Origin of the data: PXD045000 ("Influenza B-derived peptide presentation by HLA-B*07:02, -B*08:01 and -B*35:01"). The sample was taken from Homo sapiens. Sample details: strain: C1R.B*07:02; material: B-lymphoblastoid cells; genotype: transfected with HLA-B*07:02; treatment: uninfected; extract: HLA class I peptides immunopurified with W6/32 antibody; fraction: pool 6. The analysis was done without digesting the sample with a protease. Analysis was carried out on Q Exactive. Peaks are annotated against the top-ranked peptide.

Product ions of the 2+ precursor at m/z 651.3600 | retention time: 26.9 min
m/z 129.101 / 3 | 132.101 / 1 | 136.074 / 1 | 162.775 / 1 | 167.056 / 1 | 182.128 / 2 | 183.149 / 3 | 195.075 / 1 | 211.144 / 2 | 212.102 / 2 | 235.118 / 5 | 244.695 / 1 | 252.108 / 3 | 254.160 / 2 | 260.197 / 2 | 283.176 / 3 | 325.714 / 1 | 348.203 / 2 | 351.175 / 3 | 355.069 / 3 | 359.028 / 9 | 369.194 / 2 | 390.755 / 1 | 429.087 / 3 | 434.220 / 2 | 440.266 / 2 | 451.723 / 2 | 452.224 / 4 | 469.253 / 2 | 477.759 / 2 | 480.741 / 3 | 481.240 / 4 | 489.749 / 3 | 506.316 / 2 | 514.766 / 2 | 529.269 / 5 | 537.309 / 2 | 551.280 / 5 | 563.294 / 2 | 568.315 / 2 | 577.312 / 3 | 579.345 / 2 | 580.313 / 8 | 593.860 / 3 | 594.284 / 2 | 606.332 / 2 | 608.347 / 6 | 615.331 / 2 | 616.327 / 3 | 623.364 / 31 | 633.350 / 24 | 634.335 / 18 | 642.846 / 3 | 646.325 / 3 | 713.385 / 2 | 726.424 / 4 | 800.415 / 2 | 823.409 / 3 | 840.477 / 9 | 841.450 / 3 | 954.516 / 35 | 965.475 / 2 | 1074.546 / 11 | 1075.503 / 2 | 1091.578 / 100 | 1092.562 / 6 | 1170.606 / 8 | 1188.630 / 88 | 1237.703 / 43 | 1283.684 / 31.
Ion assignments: y1 = 132.101 | y2 = 260.197 | y5 = 726.424 | y6 = 840.477 | y7 = 954.516 | y7^2 = 477.759 | y8 = 1091.578 | y9 = 1188.630 | b2 = 211.144 | b3 = 348.203 | b9 = 1170.606 | y7-NH3^2 = 469.253 | y8-NH3 = 1074.546 | a2 = 183.149 | p-NH3^2 = 642.846 | PH internal = 235.118 | HN internal = 252.108 | imm. Y = 136.074
First choice: IPHNNFYRKL
Reliability: very high
Molecular formula: C61H92N18O14
Monoisotopic mass: 1300.7040 Da
Error: +1.1 ppm
Intensity explained: 50%
Cleavages seen: 7 of 9
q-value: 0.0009
Source protein: Monoacylglycerol lipase ABHD6 (ABHD6, Q9BV23)
Neutral mass: 1300.705 Da
Residues the ladder does not order: F6-R8